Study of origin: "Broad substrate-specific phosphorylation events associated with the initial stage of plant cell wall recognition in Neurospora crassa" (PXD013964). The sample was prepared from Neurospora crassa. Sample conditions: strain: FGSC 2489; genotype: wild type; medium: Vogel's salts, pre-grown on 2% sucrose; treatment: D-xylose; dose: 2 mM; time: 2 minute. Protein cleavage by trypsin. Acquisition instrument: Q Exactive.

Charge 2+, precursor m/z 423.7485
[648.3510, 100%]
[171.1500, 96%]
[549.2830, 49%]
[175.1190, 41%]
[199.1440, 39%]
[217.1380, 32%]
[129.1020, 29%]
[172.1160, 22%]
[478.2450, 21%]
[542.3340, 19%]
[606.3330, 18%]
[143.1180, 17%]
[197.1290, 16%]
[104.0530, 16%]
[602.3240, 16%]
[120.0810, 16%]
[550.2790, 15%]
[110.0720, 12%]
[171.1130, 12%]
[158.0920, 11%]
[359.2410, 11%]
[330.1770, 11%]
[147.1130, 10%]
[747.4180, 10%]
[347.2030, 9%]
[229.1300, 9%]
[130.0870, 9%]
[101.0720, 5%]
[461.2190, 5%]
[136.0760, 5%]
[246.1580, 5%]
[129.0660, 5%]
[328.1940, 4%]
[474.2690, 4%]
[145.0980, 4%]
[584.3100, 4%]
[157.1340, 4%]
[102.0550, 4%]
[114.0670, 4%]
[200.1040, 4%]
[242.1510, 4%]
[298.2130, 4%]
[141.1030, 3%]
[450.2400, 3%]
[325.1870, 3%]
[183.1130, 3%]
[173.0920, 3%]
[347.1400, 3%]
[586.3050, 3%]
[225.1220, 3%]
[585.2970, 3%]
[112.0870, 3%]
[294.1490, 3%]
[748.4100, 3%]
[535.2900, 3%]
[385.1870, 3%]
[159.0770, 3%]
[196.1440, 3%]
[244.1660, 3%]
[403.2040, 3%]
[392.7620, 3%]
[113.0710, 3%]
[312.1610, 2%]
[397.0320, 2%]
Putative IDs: {"VVVAMTAR": 0.99}
PTMs: none
Formula: C36H67N11O10S
Calculated mass: 845.4793 Da
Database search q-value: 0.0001
From protein: Nuclear pore complex subunit (NCU09744, Q7SEI1)
Location: 156-163
Taxon: Neurospora crassa
Labelled peaks: 648.35 [y6], 171.15 [a2], 549.28 [y5], 175.12 [y1], 199.14 [b2], 478.25 [y4], 143.12 [internal-VA-28], 104.05 [immonium M], 171.11 [internal-VA], 158.09 [y1-17], 330.18 [y3-17], 747.42 [y7], 347.20 [y3], 229.13 [y2-17], 461.22 [y4-17], 246.16 [y2], 145.10 [internal-TA-28], 298.21 [b3], 173.09 [internal-TA], 112.09 [immonium R-17], 403.20 [internal-VAMT]